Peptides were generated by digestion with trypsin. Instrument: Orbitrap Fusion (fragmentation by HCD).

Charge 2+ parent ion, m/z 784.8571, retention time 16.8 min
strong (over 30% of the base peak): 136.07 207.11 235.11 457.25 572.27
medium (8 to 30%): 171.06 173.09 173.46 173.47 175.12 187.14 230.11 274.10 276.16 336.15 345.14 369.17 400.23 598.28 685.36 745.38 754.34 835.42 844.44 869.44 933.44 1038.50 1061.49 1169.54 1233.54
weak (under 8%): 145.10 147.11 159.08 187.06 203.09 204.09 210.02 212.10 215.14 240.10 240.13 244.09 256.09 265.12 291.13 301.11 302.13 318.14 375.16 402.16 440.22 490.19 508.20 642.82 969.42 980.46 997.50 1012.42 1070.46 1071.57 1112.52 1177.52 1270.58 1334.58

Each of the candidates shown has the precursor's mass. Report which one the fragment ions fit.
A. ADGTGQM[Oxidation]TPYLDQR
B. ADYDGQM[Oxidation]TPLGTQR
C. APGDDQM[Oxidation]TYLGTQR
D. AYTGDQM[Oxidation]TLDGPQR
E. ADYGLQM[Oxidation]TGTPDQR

Answer: D (AYTGDQM[Oxidation]TLDGPQR). In terms of matched b and y ions, the counts are 4 for A, 1 for B, 1 for C, 12 for D and 1 for E.

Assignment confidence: high, 99%
Fragment ions: 136.07 = immonium Y, 159.08 = internal-TG, 175.12 = y1, 187.14 = internal-TL-CO, 207.11 = a2, 215.14 = internal-TL, 235.11 = b2, 244.09 = internal-DQ, 256.09 = internal-TGD-H2O, 265.12 = internal-YT, 274.10 = internal-TGD, 301.11 = internal-GDQ, 318.14 = b3-H2O, 336.15 = b3, 375.16 = b4-H2O, 400.23 = y3, 402.16 = internal-TGDQ, 440.22 = y4-NH3, 457.25 = y4, 490.19 = b5-H2O, 508.20 = b5, 572.27 = y5, 685.36 = y6, 869.44 = y8-CH4SO, 933.44 = y8, 997.50 = y9-CH4SO, 1061.49 = y9, 1112.52 = y10-CH4SO, 1169.54 = y11-CH4SO, 1233.54 = y11, 1334.58 = y12